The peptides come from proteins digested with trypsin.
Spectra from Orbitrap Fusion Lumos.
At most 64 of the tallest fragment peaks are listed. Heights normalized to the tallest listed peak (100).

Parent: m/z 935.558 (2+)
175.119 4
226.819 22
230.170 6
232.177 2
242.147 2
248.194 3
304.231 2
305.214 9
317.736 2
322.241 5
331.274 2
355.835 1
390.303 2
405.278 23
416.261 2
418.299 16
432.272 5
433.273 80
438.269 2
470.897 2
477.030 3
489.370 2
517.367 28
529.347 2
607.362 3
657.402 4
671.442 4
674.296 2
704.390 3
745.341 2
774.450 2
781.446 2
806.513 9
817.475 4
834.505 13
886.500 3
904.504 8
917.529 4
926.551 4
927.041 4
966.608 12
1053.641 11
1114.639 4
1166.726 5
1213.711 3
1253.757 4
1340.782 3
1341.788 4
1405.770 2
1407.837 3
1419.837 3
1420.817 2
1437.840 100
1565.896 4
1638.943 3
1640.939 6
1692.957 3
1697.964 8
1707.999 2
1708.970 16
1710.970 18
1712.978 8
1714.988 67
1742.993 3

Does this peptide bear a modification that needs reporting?
The answer is yes: a TMTpro tag on the N-terminus.

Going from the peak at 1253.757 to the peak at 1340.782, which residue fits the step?
gap=87.025; residue=serine (S); residue mass=87.032

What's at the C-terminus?
Arginine [R].

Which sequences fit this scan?
* (+304.21)-QPSSLSPLVQLAGIR (0.99)

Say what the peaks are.
175.119 → y1 +R
416.261 → y4 +AGI
529.347 → y5 +L
657.402 → y6 +Q
966.608 → y9 +PLV
1053.641 → y10 +S
1166.726 → y11 +L
1253.757 → y12 +S
1340.782 → y13 +S
1437.840 → y14 +P
433.273 → b1 +(+304.21)-Q
704.390 → b4 +PSS
817.475 → b5 +L
904.504 → b6 +S
1114.639 → b8 +PL
1213.711 → b9 +V
1419.837 → y14-H2O
1420.817 → y14-NH3
886.500 → b6-H2O
1565.896 → b13-NH3
405.278 → a1
926.551 → prec-H2O++
927.041 → prec-NH3++
438.269 → int. PLVQ
305.214 → whole tag
1341.788 → y13 isotope

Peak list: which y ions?
y1, y4, y5, y6, y9, y10, y11, y12, y13 and y14.

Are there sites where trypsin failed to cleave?
Count: 0.